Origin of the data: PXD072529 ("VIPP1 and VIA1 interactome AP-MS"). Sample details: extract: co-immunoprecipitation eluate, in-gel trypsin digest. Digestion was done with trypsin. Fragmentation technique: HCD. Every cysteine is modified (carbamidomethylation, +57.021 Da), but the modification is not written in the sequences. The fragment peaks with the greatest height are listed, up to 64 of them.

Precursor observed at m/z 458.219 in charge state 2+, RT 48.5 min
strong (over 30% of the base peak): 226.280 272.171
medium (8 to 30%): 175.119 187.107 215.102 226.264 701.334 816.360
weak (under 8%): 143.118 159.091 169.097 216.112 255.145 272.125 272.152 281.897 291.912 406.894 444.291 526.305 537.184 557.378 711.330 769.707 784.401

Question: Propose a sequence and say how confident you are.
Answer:
#1 VDGWADPR (confidence 0.99)

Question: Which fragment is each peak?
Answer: 175.119 y(1), 272.171 y(2), 701.334 y(6), 816.360 y(7), 215.102 b(2), 272.125 b(3), 255.145 y(2)-17, 187.107 a(2), 159.091 imm. W